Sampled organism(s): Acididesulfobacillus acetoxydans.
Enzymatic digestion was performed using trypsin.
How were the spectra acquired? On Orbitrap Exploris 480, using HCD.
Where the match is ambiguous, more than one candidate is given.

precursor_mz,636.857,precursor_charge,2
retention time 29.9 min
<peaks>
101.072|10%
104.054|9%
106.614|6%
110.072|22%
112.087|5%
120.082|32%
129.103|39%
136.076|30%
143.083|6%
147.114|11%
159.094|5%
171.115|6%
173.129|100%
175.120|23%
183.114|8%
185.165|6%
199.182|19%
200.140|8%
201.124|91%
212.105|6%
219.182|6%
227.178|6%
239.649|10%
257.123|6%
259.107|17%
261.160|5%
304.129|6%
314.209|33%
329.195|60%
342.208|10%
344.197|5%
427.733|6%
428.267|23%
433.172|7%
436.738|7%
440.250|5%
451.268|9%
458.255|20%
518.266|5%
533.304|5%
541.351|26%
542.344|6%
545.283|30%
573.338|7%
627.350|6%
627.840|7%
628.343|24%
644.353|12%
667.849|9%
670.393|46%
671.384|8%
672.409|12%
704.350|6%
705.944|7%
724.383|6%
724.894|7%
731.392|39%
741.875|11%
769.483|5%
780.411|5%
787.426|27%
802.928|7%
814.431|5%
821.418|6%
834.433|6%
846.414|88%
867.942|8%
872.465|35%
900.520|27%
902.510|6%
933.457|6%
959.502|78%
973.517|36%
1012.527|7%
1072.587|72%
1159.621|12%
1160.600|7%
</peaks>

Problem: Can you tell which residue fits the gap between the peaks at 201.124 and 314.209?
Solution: Delta = 113.085; match: leucine or isoleucine (L/I) (residue mass 113.084).

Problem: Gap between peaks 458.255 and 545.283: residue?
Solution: The gap amounts to 87.028; the matching residue is serine (S) at residue mass 87.032.

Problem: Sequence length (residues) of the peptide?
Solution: Length: 11 residues.

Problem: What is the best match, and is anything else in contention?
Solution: TVILDSVSPWR, probability 99%

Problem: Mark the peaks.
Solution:
- imm(R-NH3), 112.087
- imm(W), 159.094
- a2, 173.129
- y1, 175.120
- b2-H2O, 183.114
- IL-CO internal, 199.182
- b2, 201.124
- IL internal, 227.178
- b3, 314.209
- y3, 458.255
- y4, 545.283
- parent-H2O++, 627.840
- parent-NH3++, 628.343
- y5, 644.353
- y6, 731.392
- y7, 846.414
- y8, 959.502
- y9, 1072.587

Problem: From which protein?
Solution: Acetyltransferase (DEACI_0230, A0A8S0W591), residues 20 to 30.

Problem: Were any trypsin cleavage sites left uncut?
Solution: No, none.

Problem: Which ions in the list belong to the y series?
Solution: y1, y3, y4, y5, y6, y7, y8 and y9.

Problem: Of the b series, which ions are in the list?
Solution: b2 and b3.